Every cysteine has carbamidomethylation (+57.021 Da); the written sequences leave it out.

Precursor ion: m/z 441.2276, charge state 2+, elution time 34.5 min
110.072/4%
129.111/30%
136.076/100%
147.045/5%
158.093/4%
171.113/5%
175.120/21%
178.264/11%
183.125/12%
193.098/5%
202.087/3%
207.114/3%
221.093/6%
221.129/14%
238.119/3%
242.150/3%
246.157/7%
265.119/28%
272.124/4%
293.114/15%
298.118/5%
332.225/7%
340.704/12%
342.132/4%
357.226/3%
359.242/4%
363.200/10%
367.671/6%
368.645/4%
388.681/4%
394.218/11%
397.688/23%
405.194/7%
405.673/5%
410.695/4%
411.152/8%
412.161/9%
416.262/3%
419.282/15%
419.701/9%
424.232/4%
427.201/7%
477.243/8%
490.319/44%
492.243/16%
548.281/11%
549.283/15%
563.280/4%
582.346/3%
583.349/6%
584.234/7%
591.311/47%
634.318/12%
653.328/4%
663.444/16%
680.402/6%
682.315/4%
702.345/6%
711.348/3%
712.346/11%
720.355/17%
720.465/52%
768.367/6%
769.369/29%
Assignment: LGYASNTR
Confidence in the match: 0.99
Modified residues: none
Calculated monoisotopic mass: 880.4403 Da
Error: +0.4 ppm
Bond coverage: 6 of 7
Protein: Probable epoxide hydrolase protein (RHE_CH02414, Q2K7J4)
Protein's organism: Rhizobium etli
Residues whose order the peaks leave open: N6-T7
Marked peaks: 136.076 Y immonium | 158.093 y1-17 | 171.113 b2 | 175.120 y1 | 477.243 y4 | 492.243 b5 | 548.281 y5 | 711.348 y6 | 768.367 y7

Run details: The specimen is from Rhizobium etli CFN 42. Sample details: strain: CFN42; material: free-living cells; setting: free-living culture; time: 6 h growth; medium: minimal medium with ammonium chloride and succinate. Proteins were digested with trypsin. MS/MS on LTQ, fragmentation by HCD.